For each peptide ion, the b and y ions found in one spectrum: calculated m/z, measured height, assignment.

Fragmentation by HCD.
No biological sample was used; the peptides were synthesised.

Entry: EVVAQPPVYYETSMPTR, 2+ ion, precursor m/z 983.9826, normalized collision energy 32
175.119		1 y1;
229.118		28 b2;
328.187		17 b3;
373.219		7 y3;
399.224		9 b4;
504.260		2 y4;
527.282		1 b5;
591.292		2 y5;
672.319		6 y11^2+;
692.340		8 y6;
720.845		50 y12^2+;
821.382		5 y7;
984.445		10 y8;
1147.509		10 y9;
1343.630		18 y11;
1440.683		100 y12;
1568.741		4 y13;
1639.778		5 y14

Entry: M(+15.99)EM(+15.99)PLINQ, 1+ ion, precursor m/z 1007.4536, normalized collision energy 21
277.085		2 b2;
424.121		18 b3;
584.340		80 y5;
634.258		35 b5;
731.376		13 y6;
747.342		100 b6;
861.384		33 b7

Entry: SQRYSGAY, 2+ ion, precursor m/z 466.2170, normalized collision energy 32
182.081		100 y1;
216.098		7 b2;
253.118		11 y2;
340.162		2 b6^2+;
372.199		12 b3;
535.262		6 b4;
622.294		11 b5;
679.316		59 b6;
716.336		16 y6;
750.353		86 b7;
844.395		1 y7

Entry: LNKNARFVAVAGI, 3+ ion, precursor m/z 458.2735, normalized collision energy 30
132.102		83 y1;
189.123		100 y2;
228.134		23 b2;
260.160		13 y3;
349.209		3 b6^2+;
422.743		6 b7^2+;
470.272		2 b4;
472.277		20 b8^2+;
507.796		99 b9^2+;
557.330		60 b10^2+;
573.343		1 y11^2+;
592.849		16 b11^2+;
621.359		14 b12^2+;
697.410		2 b6;
844.479		2 b7;
943.547		5 b8;
1014.584		37 b9;
1113.653		6 b10

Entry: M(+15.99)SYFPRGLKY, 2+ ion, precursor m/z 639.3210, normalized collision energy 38
182.081		34 y1;
235.075		48 b2;
310.176		23 y2;
398.138		33 b3;
480.282		5 y4;
636.383		6 y5;
733.436		100 y6;
880.504		67 y7;
1043.567		45 y8;
1130.599		31 y9